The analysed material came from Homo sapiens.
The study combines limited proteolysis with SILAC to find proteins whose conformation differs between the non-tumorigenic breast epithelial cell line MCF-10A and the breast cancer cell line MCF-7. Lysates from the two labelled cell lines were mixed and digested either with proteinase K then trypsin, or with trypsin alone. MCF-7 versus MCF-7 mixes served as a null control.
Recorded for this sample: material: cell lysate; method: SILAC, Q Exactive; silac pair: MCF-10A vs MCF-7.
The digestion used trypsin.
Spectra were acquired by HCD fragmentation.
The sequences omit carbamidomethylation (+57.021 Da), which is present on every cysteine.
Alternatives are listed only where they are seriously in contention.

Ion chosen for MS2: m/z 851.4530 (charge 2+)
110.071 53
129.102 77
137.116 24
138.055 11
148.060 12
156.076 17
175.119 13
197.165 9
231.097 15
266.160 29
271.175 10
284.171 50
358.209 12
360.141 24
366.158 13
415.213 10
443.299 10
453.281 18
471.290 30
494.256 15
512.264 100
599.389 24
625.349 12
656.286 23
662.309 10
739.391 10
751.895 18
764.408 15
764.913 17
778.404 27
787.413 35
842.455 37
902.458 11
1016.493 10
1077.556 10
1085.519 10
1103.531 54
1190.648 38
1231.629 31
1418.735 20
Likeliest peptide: KAASLKSNYNLPMHK
Posterior probability: 90%
PTMs: none; Calculated mass: 1700.9032 Da; Precursor mass error: -6.9 ppm; Matched intensity: 80%; Bond coverage: 14 of 14
Peak assignments:
- 110.07: immonium H
- 129.10: y1-18
- 266.16: y2-18
- 271.18: b3
- 284.17: y2
- 358.21: b4
- 366.16: int(PMH)
- 415.21: y3
- 443.30: a5
- 453.28: b5-18
- 471.29: b5
- 494.26: y4-18
- 512.26: y4
- 599.39: b6
- 625.35: y5
- 739.39: y6
- 751.90: y13(2+)
- 778.40: b14(2+)
- 787.41: y14(2+)
- 842.46: precursor-18(2+)
- 902.46: y7
- 1016.49: y8
- 1077.56: b10
- 1085.52: y9-18
- 1103.53: y9
- 1190.65: b11
- 1231.63: y10
- 1418.74: b13